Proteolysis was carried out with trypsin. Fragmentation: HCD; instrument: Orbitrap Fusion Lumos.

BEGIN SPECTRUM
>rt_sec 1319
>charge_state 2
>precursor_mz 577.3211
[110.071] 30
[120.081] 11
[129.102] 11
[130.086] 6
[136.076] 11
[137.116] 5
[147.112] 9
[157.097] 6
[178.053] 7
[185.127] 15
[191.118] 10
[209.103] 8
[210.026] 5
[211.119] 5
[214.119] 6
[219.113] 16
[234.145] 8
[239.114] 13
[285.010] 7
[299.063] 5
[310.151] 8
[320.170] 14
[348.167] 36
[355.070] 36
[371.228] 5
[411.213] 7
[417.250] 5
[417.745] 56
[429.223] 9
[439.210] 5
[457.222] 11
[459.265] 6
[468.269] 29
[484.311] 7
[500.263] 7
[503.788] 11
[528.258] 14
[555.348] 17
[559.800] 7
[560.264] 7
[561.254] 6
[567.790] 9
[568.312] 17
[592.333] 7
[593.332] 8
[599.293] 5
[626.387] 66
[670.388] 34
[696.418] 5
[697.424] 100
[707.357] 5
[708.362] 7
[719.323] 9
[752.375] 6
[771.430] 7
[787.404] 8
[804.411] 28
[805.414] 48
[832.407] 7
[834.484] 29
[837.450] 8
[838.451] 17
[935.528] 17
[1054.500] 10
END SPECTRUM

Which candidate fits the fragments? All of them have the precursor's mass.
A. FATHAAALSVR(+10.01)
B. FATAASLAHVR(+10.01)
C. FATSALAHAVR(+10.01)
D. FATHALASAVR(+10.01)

Result: A, FATHAAALSVR(+10.01). Matches (b and y ions) = 15 for A, 7 for B, 7 for C and 11 for D.

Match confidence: 0.99
Ions assigned: 110.071 -> imm(H); 120.081 -> imm(F); 185.127 -> y1; 191.118 -> a2; 209.103 -> internal HA; 211.119 -> internal TH-CO; 214.119 -> internal AAA; 219.113 -> b2; 239.114 -> internal TH; 310.151 -> internal ATH; 371.228 -> y3; 417.745 -> y8++; 429.223 -> a4; 439.210 -> b4-H2O; 457.222 -> b4; 459.265 -> y9-H2O++; 468.269 -> y9++; 484.311 -> y4; 500.263 -> a5; 503.788 -> y10++; 528.258 -> b5; 555.348 -> y5; 568.312 -> precursor-H2O++; 599.293 -> b6; 626.387 -> y6; 697.424 -> y7; 834.484 -> y8; 935.528 -> y9